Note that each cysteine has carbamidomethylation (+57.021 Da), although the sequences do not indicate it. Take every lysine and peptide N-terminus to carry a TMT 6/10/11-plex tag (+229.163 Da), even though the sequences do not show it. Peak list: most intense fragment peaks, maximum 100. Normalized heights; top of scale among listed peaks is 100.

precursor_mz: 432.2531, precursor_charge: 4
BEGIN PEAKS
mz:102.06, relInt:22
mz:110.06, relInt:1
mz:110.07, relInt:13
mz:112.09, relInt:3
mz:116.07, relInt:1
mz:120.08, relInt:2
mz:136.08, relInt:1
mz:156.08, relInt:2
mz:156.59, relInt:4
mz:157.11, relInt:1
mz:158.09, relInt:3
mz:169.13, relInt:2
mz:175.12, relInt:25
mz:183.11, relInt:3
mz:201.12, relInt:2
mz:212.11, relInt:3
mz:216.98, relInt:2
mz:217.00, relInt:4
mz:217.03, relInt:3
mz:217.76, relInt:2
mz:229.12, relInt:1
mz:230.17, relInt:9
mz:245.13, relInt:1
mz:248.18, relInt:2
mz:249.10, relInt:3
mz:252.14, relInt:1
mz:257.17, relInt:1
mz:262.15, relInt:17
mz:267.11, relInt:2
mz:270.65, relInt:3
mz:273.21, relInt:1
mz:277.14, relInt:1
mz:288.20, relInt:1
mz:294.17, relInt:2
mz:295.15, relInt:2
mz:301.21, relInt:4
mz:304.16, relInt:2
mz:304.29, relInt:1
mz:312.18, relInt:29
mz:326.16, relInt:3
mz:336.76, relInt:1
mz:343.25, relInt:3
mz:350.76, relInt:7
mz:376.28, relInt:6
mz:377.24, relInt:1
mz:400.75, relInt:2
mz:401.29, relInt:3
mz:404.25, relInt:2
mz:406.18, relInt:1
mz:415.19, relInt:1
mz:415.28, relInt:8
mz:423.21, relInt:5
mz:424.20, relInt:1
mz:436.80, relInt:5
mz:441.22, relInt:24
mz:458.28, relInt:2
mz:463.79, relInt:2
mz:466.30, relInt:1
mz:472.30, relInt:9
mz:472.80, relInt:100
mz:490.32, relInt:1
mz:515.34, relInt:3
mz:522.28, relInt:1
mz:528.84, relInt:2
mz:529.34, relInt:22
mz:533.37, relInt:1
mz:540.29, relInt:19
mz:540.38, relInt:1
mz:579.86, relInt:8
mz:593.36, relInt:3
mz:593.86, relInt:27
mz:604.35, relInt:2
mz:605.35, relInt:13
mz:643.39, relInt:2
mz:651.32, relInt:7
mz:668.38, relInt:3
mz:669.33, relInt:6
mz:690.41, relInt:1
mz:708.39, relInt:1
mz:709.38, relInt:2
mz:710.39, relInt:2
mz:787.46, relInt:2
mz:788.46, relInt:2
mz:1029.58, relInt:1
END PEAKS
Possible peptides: {"LKEDLEVEHR": "99%"}
Modifications: only the fixed ones
Monoisotopic mass: 1724.9827 Da
Mass error: +0.4 ppm
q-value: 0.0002
Measured neutral mass: 1724.983 Da
Order taken from the database: none
Peak identities: 175.12 y(1), 312.18 y(2), 156.59 y(2)++, 441.22 y(3), 540.29 y(4), 270.65 y(4)++, 669.33 y(5), 343.25 b(1), 350.76 b(2)++, 415.28 b(3)++, 472.80 b(4)++, 529.34 b(5)++, 593.86 b(6)++, 643.39 b(7)++, 157.11 y(1)-H2O, 158.09 y(1)-NH3, 294.17 y(2)-H2O, 295.15 y(2)-NH3, 423.21 y(3)-H2O, 212.11 y(3)-H2O++, 522.28 y(4)-H2O, 651.32 y(5)-H2O, 326.16 y(5)-H2O++, 463.79 b(4)-H2O++, 201.12 internal-DL-CO, 229.12 internal-DL, 249.10 internal-EH-H2O, 267.11 internal-EH, 102.06 imm E, 110.07 imm H, 112.09 imm R-NH3, 230.17 cleaved tag

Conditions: The sample was prepared from Rattus norvegicus. Experimental condition: material: adenohypophysis; multiplexed conditions: negative control and GnRH (gonadorelin) treated. The peptides result from digestion with trypsin. Mass spectrometer: Q Exactive HF. Fragmentation method: HCD.